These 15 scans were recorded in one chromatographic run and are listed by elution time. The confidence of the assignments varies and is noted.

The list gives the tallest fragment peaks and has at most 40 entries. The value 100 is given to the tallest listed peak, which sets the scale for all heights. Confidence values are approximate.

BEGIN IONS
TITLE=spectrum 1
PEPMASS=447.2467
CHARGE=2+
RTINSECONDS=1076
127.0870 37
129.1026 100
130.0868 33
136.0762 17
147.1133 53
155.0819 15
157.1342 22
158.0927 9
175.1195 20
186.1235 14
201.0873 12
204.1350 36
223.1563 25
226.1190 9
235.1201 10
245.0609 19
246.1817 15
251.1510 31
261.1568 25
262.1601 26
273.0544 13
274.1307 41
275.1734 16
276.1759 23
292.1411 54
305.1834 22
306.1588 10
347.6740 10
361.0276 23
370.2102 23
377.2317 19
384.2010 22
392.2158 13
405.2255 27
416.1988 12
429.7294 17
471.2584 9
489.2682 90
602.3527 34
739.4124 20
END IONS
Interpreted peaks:
147.11  y1 +K
204.14  y2 +G
305.18  y3 +T
392.22  y4 +S
489.27  y5 +P
602.35  y6 +L
739.41  y7 +H
370.21  y7(2+)
155.08  b2 +GP
292.14  b3 +H
405.23  b4 +L
129.10  y1-18
130.09  y1-17
186.12  y2-18
471.26  y5-18
274.13  b3-18
127.09  a2
377.23  a4
223.16  int(HL-28)
235.12  int(PH)
251.15  int(HL)
Leading candidate: GPHLPSTGK
Confidence: 99%
Other contenders: none
Mods: none; Mass error: +2.4 ppm; From protein: Threonine--tRNA ligase (thrS, H9UC13)

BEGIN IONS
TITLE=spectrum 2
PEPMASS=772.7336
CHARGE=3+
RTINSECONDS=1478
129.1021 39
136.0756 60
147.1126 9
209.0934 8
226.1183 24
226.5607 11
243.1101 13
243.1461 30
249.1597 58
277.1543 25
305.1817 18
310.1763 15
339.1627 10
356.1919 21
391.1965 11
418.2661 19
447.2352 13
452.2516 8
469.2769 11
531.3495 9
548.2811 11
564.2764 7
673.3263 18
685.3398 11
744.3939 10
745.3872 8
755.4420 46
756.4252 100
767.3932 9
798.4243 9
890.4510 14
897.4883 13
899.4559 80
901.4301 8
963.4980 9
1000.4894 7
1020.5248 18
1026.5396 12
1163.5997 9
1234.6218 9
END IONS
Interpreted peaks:
147.11  y1 +K
310.18  y2 +Y
447.24  y3 +H
548.28  y4 +T
685.34  y5 +H
798.42  y6 +I
897.49  y7 +V
1026.54  y8 +E
1163.60  y9 +H
1234.62  y10 +A
899.46  y15(2+)
963.50  y16(2+) +K
1020.52  y17(2+) +N
277.15  b2 +YL
391.20  b3 +N
129.10  y1-18
673.33  y11-18(2+)
890.45  y15-18(2+)
249.16  a2
243.15  int(NK)
564.28  int(PLSHE)
136.08  imm. Y
Leading candidate: YLNKPLSHEAHEVIHTHYK
Confidence: 99%
Other contenders: none
Mods: none; Mass error: -0.9 ppm; From protein: Hydrogenase, Fe-only (Ferpe_0862, H9UBT3)

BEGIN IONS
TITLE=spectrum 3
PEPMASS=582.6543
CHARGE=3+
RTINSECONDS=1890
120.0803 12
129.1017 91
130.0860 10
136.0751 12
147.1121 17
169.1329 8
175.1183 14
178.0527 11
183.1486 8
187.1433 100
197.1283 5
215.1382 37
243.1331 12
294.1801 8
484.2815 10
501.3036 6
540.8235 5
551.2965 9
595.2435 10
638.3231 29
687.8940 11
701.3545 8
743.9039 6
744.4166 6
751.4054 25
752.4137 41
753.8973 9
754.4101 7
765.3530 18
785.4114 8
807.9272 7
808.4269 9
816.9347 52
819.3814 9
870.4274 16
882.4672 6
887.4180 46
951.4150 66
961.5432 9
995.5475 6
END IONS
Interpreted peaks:
175.12  y1 +R
551.30  y4 +NVY
638.32  y5 +S
751.41  y6 +I
961.54  y8 +PI
687.89  y11(2+) +ERK
752.41  y12(2+) +E
816.93  y13(2+) +E
243.13  b2 +IE
785.41  b6
882.47  b7 +P
995.55  b8 +I
743.90  y12-17(2+)
807.93  y13-18(2+)
808.43  y13-17(2+)
215.14  a2
136.08  imm. Y
Leading candidate: IEEERKPIISNVYR
Confidence: 99%
Other contenders: none
Mods: none; Mass error: -3.5 ppm; From protein: Uncharacterized protein (Ferpe_1990, H9UEU5)

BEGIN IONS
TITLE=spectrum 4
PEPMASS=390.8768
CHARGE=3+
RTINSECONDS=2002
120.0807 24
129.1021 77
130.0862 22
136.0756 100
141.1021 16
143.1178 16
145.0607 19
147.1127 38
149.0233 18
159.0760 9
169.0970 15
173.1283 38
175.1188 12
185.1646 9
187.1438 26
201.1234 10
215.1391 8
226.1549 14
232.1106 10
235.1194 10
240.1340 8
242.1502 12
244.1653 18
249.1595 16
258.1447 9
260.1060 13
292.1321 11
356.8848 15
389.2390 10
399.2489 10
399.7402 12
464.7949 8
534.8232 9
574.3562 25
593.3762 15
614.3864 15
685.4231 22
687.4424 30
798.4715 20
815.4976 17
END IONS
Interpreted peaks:
147.11  y1 +K
593.38  y5
129.10  y1-18
130.09  y1-17
249.16  a2
136.08  imm. Y
Leading candidate: YLDGEPHIVK
Confidence: 60%
Other contenders: none

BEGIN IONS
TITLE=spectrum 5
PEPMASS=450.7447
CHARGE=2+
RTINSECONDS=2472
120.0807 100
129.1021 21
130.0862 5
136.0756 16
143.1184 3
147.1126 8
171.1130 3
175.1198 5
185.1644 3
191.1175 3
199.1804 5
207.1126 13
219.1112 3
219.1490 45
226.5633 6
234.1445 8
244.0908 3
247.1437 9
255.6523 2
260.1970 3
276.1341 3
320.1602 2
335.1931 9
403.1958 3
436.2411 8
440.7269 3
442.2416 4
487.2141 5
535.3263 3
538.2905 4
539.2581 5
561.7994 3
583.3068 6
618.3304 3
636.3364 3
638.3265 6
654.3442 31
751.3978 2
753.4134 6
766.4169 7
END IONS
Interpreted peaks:
147.11  y1 +K
234.14  y2 +S
335.19  y3 +T
436.24  y4 +T
583.31  y5 +F
654.34  y6 +A
753.41  y7 +V
247.14  b2 +FV
129.10  y1-18
130.09  y1-17
636.34  y6-18
219.15  a2
143.12  int(VA-28)
171.11  int(VA)
191.12  int(AF-28)
219.11  int(AF)
320.16  int(AFT)
120.08  imm. F
Leading candidate: FVAFTTSK
Confidence: 99%
Other contenders: none
Mods: none; Mass error: -0.5 ppm; From protein: Permease (DUF2074) (Ferpe_0802, H9UBM5)

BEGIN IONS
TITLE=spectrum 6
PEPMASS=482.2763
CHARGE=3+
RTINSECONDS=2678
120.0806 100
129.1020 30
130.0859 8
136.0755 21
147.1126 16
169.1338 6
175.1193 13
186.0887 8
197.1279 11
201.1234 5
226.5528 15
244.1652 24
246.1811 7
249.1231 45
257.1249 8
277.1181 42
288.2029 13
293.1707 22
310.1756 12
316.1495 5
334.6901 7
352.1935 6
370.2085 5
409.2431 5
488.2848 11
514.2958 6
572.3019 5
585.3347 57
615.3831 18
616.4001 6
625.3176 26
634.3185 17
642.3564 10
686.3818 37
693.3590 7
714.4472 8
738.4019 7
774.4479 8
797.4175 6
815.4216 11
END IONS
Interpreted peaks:
147.11  y1 +K
246.18  y2 +V
615.38  y6
714.45  y7 +V
634.32  b6
129.10  y1-18
130.09  y1-17
201.12  a2
136.08  imm. Y
Leading candidate: LDKGYGPVANAIVK
Confidence: 90%
Other contenders: none
Mods: none; Mass error: -1.0 ppm; From protein: Translation initiation factor IF-2 (infB, H9UEB1)

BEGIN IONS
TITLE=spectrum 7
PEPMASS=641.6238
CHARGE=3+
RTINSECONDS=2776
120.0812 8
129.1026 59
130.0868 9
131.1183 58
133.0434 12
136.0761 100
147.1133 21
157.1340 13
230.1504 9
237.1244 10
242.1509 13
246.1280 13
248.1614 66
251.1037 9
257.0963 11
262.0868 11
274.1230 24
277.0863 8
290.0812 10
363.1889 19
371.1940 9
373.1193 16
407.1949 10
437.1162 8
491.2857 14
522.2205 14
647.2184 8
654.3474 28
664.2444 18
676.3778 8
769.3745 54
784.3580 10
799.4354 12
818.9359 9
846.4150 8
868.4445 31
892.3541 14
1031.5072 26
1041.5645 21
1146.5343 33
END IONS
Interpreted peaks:
147.11  y1 +K
248.16  y2 +T
363.19  y3 +D
491.29  y4 +K
654.35  y5 +Y
769.37  y6 +D
868.44  y7 +V
1031.51  y8 +Y
1146.53  y9 +D
274.12  b2 +LC(+57.02)
664.24  b5 +EM(+15.99)N
892.35  b7 +LD
129.10  y1-18
130.09  y1-17
230.15  y2-18
647.22  b5-17
246.13  a2
262.09  int(M(+15.99)N)
277.09  int(EM(+15.99))
290.08  int(C(+57.02)E)
407.19  int(DYK)
437.12  int(C(+57.02)EM(+15.99))
522.22  int(DYKD)
133.04  imm. C(cam)
136.08  imm. Y
Leading candidate: LC(+57.02)EM(+15.99)NLDYVDYKDTK
Confidence: 95%
Other contenders: none
Mods: carbamidomethylation on C2 and oxidation on M4; Mass error: +3.0 ppm; From protein: Small ribosomal subunit protein bS18 (rpsR, H9UA38)

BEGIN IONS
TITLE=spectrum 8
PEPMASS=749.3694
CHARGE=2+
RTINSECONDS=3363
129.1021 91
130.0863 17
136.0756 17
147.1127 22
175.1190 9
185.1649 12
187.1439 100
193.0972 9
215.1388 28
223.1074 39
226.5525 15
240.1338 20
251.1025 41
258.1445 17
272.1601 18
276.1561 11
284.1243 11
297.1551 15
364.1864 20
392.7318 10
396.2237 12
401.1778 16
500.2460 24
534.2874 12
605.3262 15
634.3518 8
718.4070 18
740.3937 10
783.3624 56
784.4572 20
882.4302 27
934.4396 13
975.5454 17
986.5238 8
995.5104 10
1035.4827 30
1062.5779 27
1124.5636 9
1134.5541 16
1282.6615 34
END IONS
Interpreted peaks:
147.11  y1 +K
276.16  y2 +E
934.44  y8
1035.48  y9 +T
1134.55  y10 +V
251.10  b2 +SY
364.19  b3 +L
129.10  y1-18
130.09  y1-17
258.14  y2-18
223.11  a2
136.08  imm. Y
Leading candidate: SYLVTSEELAEEK
Confidence: 99%
Other contenders: none
Mods: none; Mass error: -0.2 ppm; From protein: Succinyl-CoA synthetase, beta subunit (Ferpe_0305, H9UAA3)
Likely co-fragmented peptide: TIGYSGSILATQSAK/2 at m/z 748.90, with b2 215.14, b3 272.16, y5 534.29, y6 605.33, y7 718.41, y10 975.55, y11 1062.58, y13 1282.66

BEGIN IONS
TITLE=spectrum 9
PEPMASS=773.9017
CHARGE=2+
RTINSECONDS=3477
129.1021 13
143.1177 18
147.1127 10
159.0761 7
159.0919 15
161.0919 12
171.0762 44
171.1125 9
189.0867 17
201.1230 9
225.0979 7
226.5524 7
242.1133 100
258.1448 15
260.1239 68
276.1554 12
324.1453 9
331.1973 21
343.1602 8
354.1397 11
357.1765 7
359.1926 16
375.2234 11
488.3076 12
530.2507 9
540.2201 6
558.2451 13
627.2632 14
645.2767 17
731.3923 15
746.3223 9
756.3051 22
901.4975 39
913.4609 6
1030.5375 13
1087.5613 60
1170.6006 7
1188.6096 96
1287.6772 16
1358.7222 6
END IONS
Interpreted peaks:
147.11  y1 +K
276.16  y2 +E
375.22  y3 +V
488.31  y4 +L
731.39  y6 +NE
901.50  y8 +GL
1030.54  y9 +E
1087.56  y10 +G
1188.61  y11 +T
1287.68  y12 +V
1358.72  y13 +A
189.09  b2 +TS
260.12  b3 +A
359.19  b4 +V
129.10  y1-18
258.14  y2-18
1170.60  y11-18
171.08  b2-18
242.11  b3-18
161.09  a2
331.20  a4
143.12  int(AV-28)
159.08  int(SA)
171.11  int(AV)
201.12  int(VT)
357.18  int(LNE)
Leading candidate: TSAVTGEGLNELVEK
Confidence: 99%
Other contenders: none
Mods: none; Mass error: +0.1 ppm; From protein: GTPase Era (era, H9UA40)

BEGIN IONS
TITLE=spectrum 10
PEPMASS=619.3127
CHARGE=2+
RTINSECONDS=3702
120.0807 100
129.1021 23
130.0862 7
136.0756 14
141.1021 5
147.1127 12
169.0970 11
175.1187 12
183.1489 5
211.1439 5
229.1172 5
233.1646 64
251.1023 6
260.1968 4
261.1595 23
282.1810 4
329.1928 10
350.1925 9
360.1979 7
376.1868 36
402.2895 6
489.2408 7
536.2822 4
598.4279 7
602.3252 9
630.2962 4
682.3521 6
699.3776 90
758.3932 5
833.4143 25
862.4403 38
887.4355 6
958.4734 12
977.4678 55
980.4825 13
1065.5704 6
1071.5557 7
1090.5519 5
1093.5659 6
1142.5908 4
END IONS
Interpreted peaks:
175.12  y1 +R
360.20  y3 +NA
489.24  y4 +E
602.33  y5 +I
699.38  y6 +P
350.19  y6(2+)
862.44  y7 +Y
977.47  y8 +D
1090.55  y9 +L
261.16  b2 +FL
376.19  b3 +D
682.35  y6-17
233.16  a2
183.15  int(PI-28)
211.14  int(PI)
229.12  int(LD)
120.08  imm. F
136.08  imm. Y
Leading candidate: FLDYPIENAR
Confidence: 99%
Other contenders: none
Mods: none; Mass error: -2.5 ppm; From protein: Cell division protein FtsZ (ftsZ, H9UAH5)

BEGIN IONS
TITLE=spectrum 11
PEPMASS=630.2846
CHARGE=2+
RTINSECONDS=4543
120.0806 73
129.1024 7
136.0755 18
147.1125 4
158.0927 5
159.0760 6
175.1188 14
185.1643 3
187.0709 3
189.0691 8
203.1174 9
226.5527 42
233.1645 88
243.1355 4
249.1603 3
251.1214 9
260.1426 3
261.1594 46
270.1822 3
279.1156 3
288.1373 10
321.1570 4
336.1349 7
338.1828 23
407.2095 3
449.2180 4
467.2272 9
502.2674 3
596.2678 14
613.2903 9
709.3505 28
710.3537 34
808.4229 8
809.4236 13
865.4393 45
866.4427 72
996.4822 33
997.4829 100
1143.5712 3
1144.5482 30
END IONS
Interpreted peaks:
147.11  y1 +K
1144.55  y9
187.07  b2 +DA
129.10  y1-18
407.21  y3-18
159.08  a2
120.08  imm. F
136.08  imm. Y
Leading candidate: DAQEVYEMFK
Confidence: 90%
Other contenders: none
Mods: none; Mass error: +0.5 ppm; From protein: Indolepyruvate oxidoreductase subunit IorA (Ferpe_0303, H9UAA1)
Likely co-fragmented peptide: IFMGVIEEYR/2 at m/z 628.82, with y1 175.12, b2 261.16, y2 338.18, y3 467.23, y4 596.27, y5 709.35, y6 808.42, y7 865.44, y8 996.48

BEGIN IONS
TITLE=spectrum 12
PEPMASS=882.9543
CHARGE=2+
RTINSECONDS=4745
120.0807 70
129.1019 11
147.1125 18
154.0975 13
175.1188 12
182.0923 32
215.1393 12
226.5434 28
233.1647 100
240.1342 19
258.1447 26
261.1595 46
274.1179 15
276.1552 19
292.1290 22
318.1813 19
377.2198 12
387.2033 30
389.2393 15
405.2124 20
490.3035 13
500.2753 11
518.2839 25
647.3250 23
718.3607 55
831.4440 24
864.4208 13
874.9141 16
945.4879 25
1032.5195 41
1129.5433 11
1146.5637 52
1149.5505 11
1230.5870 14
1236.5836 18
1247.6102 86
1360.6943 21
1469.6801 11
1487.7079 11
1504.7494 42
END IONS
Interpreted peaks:
147.11  y1 +K
276.16  y2 +E
389.24  y3 +I
518.28  y4 +E
647.33  y5 +E
718.36  y6 +A
831.44  y7 +I
945.49  y8 +N
1032.52  y9 +S
1146.56  y10 +N
1360.69  y12 +LT
1504.75  y14 +GS
261.16  b2 +LF
318.18  b3 +G
405.21  b4 +S
129.10  y1-18
258.14  y2-18
500.28  y4-18
1129.54  y10-17
1487.71  y14-17
387.20  b4-18
233.16  a2
377.22  a4
215.14  int(LT)
274.12  int(FGS-18)
292.13  int(FGS)
120.08  imm. F
Leading candidate: LFGSLTNSNIAEEIEK
Confidence: 99%
Other contenders: none
Mods: none; Mass error: -0.1 ppm; From protein: Large ribosomal subunit protein bL9 (rplI, H9UDB2)

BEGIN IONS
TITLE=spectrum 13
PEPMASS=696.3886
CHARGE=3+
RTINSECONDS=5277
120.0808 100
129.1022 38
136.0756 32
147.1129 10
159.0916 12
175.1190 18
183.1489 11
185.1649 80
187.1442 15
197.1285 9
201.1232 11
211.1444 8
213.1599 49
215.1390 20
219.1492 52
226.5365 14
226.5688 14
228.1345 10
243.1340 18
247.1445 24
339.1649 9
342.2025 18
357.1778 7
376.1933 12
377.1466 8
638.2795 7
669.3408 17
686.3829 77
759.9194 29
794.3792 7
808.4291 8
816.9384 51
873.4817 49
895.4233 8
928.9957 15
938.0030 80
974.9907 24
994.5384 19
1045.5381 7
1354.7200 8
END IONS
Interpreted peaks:
175.12  y1 +R
686.38  y12(2+)
759.92  y13(2+) +F
816.94  y14(2+) +N
873.48  y15(2+) +L
938.00  y16(2+) +E
994.54  y17(2+) +L
213.16  b2 +VL
342.20  b3 +E
808.43  y14-17(2+)
929.00  y16-18(2+)
185.16  a2
183.15  int(PI-28)
211.14  int(PI)
215.14  int(LE-28)
228.13  int(LN)
243.13  int(LE)
339.16  int(ELN-18)
357.18  int(ELN)
120.08  imm. F
Leading candidate: VLELNFPIVEVSSSEIRR
Confidence: 90%
Other contenders: none
Mods: none; Mass error: +0.8 ppm; From protein: Probable nicotinate-nucleotide adenylyltransferase (nadD, H9U9X3)

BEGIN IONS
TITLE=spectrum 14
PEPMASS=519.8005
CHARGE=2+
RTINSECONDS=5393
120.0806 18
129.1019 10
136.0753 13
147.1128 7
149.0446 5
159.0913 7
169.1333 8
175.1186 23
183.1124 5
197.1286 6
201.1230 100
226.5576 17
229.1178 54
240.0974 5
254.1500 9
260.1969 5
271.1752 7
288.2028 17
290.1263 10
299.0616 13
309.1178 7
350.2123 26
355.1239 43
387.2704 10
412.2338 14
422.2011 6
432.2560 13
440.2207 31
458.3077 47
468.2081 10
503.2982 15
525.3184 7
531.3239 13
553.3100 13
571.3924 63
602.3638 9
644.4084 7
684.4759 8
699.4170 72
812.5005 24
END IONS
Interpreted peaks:
175.12  y1 +R
288.20  y2 +I
387.27  y3 +V
458.31  y4 +A
571.39  y5 +I
684.48  y6 +I
240.10  b3 +(-17.03)-QGA
355.12  b4 +D
468.21  b5 +I
271.18  y2-17
Leading candidate: (-17.03)-QGADIIAVIR
Confidence: 99%
Other contenders: none
Mods: cyclisation to pyroglutamate on the N-terminus; Mass error: -0.5 ppm; From protein: D-Lysine 5,6-aminomutase alpha subunit (Ferpe_0545, H9UAZ0)

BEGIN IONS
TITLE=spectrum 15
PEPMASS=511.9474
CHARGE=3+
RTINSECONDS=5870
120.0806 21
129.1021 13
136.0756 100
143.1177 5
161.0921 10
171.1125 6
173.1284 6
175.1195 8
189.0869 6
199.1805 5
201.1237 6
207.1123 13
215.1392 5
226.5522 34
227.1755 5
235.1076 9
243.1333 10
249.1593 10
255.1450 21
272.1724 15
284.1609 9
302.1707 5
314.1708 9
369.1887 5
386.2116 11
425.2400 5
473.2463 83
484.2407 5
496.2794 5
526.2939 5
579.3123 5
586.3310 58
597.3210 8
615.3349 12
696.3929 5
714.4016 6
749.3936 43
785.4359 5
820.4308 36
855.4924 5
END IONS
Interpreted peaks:
175.12  y1 +R
272.17  y2 +P
386.21  y3 +N
473.25  y4 +S
586.33  y5 +L
749.39  y6 +Y
820.43  y7 +A
189.09  b2 +TS
302.17  b3 +I
615.33  b6 +LEA
714.40  b7 +V
785.44  b8 +A
255.15  y2-17
369.19  y3-17
284.16  b3-18
597.32  b6-18
696.39  b7-18
161.09  a2
143.12  int(AV-28)
171.11  int(AV)
173.13  int(SI-28)
199.18  int(IL-28)
201.12  int(SI)
207.11  int(AY-28)
215.14  int(LE-28)
227.18  int(IL)
235.11  int(AY)
243.13  int(LE)
314.17  int(LEA)
136.08  imm. Y
Leading candidate: TSILEAVAYLSNPR
Confidence: 99%
Other contenders: none
Mods: none; Mass error: +0.3 ppm; From protein: DNA replication and repair protein RecF (recF, H9UDK5)

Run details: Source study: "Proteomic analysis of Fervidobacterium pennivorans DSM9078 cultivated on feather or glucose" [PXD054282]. The sample comes from Fervidobacterium pennivorans DSM 9078. Proteins were extracted by bead-beating, briefly run into SDS-PAGE as a single band, alkylated and digested with trypsin. Peptides were analysed on an Orbitrap Exploris 480 in data-dependent mode and quantified by spectral counting. Sample conditions: strain: DSM 9078; genome: CP003260. Protease used: trypsin. These spectra were measured on Orbitrap Exploris 480.